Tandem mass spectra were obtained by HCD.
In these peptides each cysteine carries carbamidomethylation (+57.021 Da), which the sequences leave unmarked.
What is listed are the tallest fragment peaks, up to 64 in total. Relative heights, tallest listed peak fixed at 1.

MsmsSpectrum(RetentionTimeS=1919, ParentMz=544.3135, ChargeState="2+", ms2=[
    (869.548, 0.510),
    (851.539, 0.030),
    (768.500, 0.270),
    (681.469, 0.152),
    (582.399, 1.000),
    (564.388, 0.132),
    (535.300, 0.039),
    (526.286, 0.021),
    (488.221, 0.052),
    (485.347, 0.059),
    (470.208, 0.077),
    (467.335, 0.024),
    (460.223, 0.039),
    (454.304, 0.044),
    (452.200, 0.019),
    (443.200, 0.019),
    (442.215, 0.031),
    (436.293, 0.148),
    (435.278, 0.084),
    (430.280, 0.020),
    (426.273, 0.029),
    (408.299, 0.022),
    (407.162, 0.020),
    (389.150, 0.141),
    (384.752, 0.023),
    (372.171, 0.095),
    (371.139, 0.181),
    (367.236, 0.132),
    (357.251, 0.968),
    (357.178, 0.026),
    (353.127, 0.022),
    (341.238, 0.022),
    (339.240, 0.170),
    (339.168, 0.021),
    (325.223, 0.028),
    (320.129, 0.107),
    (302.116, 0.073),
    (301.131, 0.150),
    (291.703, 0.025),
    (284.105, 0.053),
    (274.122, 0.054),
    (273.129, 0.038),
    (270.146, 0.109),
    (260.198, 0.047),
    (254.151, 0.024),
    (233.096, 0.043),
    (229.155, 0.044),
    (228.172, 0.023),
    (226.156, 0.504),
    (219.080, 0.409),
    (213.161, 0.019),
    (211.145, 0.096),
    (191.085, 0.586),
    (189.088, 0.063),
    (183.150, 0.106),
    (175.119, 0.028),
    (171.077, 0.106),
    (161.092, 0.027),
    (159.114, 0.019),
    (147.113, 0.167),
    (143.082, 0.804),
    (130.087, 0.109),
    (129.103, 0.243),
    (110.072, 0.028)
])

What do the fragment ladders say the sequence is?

A neutral mass of 1086.612 Da follows from the precursor at m/z 544.3135 with charge 2+.

y ladder from the C-terminus, baseline water + proton = 19.018:
y1 147.113: +128.095 = K
y2 260.198: +113.085 = L/I
y3 357.251: +97.053 = P
y4 485.347: +128.096 = K
y5 582.399: +97.052 = P
y6 681.469: +99.070 = V
y7 768.500: +87.031 = S
y8 869.548: +101.048 = T
Spacing between the final y ion and MH+: 218.07 = a gap that could be A + M(+15.99), or M + S

Reading from the N-terminal end, the b series starts at a proton (1.007):
b2 219.080: +218.073 = a gap that could be A + M(+15.99), or M + S
b3 320.129: +101.049 = T
b4 407.162: +87.033 = S

Together the steps give <218.073>TSVPKPLK, with each open stretch written as its mass. Mass does not tell L from I, so L stands for either.

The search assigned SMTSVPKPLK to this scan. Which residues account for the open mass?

The gap of 218.073 is SM, calculated 218.073.
The peptide's calculated mass is 1086.611 Da.

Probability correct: 0.99
Ion assignments: 129.10: y1-H2O, 130.09: y1-NH3, 147.11: y1, 161.09: internal-TS-CO, 171.08: internal-TS-H2O, 183.15: internal-PL-CO, 189.09: internal-TS, 191.09: a2, 211.15: internal-PL, 219.08: b2, 226.16: internal-PK, 233.10: internal-MT, 260.20: y2, 291.70: y5^2, 302.12: b3-H2O, 320.13: b3, 325.22: internal-VPK, 339.24: y3-H2O, 341.24: y6^2, 357.25: y3, 384.75: y7^2, 389.15: b4-H2O, 407.16: b4, 426.27: y8-H2O^2, 435.28: y8^2, 436.29: internal-PKPL, 467.34: y4-H2O, 485.35: y4, 488.22: b5-H2O, 582.40: y5, 681.47: y6, 768.50: y7, 851.54: y8-H2O, 869.55: y8